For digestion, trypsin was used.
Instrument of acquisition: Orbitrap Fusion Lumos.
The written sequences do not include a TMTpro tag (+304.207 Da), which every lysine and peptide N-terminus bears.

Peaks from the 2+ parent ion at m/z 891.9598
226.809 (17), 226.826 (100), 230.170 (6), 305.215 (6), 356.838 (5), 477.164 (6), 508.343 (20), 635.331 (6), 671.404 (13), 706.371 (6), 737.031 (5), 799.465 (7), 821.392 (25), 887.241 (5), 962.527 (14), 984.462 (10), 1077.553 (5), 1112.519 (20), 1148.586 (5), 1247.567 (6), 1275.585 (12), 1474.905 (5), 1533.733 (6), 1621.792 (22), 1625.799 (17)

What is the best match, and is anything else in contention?
SENADYQYGK
Estimated confidence: 0.99

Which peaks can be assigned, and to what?
305.215 tag ion, 508.343 y2, 635.331 b3, 671.404 y3, 706.371 b4, 799.465 y4, 821.392 b5, 962.527 y5, 984.462 b6, 1077.553 y6, 1112.519 b7, 1148.586 y7, 1275.585 b8

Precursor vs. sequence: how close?
The theoretical m/z is 891.9613, which gives an error of -1.7 ppm.

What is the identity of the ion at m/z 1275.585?
The peak at m/z 1275.585 comes from b8, that is, the first 8 residues (SENADYQY), charge 1+.

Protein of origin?
Transcription elongation factor GreB (greB, Q6MNW1), residues 70 to 79.

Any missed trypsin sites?
No site was missed.